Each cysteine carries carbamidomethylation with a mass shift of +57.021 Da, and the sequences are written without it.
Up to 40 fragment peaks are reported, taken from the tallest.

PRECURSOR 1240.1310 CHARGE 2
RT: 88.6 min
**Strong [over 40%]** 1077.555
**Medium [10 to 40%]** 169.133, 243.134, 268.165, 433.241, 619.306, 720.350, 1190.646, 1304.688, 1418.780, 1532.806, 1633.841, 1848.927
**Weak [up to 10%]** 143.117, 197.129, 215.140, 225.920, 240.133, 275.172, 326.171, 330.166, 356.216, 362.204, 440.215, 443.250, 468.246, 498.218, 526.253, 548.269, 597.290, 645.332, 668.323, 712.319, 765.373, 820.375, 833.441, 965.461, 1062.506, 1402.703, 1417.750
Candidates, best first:
#1 IELSSTSQTDINLPFITADASGAK: 99%
Chemical formula: C107H175N27O40
Calculated mass: 2478.2490 Da
Explained intensity: 74%
Bond coverage: 17 of 23
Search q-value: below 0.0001
Residues the ladder does not order: I1-E2, S5-T6, S7-Q8, P14-F15, G22-K24
Fragment annotation: 215.140 is a2, 243.134 is b2, 275.172 is y3, 330.166 is ELS internal, 356.216 is b3, 362.204 is y4, 433.241 is y5, 443.250 is b4, 548.269 is y6, 619.306 is y7, 720.350 is y8, 833.441 is y9, 1062.506 is b10, 1077.555 is y11, 1190.646 is y12, 1304.688 is y13, 1402.703 is b13, 1417.750 is y14, 1532.806 is y15, 1633.841 is y16, 1848.927 is y18

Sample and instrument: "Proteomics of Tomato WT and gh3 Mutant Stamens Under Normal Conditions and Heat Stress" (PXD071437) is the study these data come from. The sample originates from Solanum lycopersicum. Conditions of this sample: strain: Micro-Tom; material: stamens from 10 mm floral buds. The protease used was trypsin. Instrument = Q Exactive.